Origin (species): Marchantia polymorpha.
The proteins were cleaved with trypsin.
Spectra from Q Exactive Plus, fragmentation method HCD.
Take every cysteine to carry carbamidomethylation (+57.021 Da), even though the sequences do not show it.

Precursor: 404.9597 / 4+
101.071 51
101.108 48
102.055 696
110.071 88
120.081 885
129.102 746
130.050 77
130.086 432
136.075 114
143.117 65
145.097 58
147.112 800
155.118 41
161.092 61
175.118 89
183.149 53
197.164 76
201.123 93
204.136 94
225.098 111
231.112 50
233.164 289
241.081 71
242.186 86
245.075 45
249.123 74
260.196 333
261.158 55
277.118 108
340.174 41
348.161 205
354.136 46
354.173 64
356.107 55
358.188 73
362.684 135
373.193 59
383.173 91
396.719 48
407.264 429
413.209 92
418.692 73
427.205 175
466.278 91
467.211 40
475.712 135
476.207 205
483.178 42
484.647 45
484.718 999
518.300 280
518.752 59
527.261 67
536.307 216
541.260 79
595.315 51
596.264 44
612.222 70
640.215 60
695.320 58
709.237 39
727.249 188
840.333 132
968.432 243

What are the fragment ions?
147.112 y1 | 260.196 y2 | 407.264 y3 | 204.136 y3(2+) | 536.307 y4 | 242.186 b2 | 466.278 b4 | 595.315 b5 | 362.684 b6(2+) | 427.205 b7(2+) | 968.432 b8 | 484.718 b8(2+) | 541.260 b9(2+) | 129.102 y1-H2O | 130.086 y1-NH3 | 518.300 y4-H2O | 354.173 b6-NH3(2+) | 418.692 b7-NH3(2+) | 475.712 b8-H2O(2+) | 476.207 b8-NH3(2+) | 101.108 a1 | 201.123 int. IS | 225.098 int. SH | 233.164 int. FL-CO | 245.075 int. ED | 249.123 int. EF-CO | 261.158 int. FL | 277.118 int. EF | 102.055 imm(E) | 110.071 imm(H) | 120.081 imm(F)

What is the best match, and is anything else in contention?
KISHEEEDLEFLK
ID confidence: 0.99